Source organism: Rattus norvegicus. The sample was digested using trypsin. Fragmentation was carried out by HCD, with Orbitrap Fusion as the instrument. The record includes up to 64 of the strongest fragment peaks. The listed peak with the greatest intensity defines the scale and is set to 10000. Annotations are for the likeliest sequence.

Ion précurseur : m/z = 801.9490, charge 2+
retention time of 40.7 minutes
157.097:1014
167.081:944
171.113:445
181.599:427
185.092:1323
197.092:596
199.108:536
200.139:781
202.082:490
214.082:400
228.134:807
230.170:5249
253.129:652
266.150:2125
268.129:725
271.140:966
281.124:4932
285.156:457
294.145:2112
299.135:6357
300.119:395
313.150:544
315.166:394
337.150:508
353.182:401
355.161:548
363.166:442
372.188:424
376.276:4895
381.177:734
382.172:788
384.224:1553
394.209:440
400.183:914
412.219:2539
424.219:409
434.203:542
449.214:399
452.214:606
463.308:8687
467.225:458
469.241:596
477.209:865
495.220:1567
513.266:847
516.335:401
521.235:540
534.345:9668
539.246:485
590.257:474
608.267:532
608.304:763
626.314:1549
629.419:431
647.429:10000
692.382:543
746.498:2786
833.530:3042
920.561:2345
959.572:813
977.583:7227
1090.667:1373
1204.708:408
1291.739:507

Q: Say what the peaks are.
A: 376.276 = y(1); 463.308 = y(2); 534.345 = y(3); 647.429 = y(4); 746.498 = y(5); 833.530 = y(6); 920.561 = y(7); 977.583 = y(8); 1090.667 = y(9); 1204.708 = y(10); 1291.739 = y(11); 626.314 = b(6); 516.335 = y(3)-H2O; 629.419 = y(4)-H2O; 959.572 = y(8)-H2O; 197.092 = b(2)-H2O; 294.145 = b(3)-H2O; 381.177 = b(4)-H2O; 495.220 = b(5)-H2O; 608.304 = b(6)-H2O; 157.097 = PS-CO internal; 167.081 = PS-H2O internal; 171.113 = LG internal; 185.092 = PS internal; 199.108 = TP internal; 200.139 = NL-CO internal; 202.082 = SN internal; 228.134 = NL internal; 281.124 = PSN-H2O internal; 285.156 = NLG internal; 299.135 = PSN internal; 315.166 = SNL internal; 372.188 = SNLG internal; 400.183 = TPSN internal; 412.219 = PSNL internal; 469.241 = PSNLG internal; 230.170 = cleaved tag

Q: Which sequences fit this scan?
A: (+42.01)-ATPSNLGSSVLASK(+229.16) (confidence 99%)

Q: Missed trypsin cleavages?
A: The peptide contains none.

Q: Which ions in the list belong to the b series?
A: b6.

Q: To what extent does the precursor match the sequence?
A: The computed m/z is 801.9486; the error is therefore +0.4 ppm.

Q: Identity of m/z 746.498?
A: The peak at m/z 746.498 is the ion y(5), which here means the last 5 residues (VLASK), charge 1+.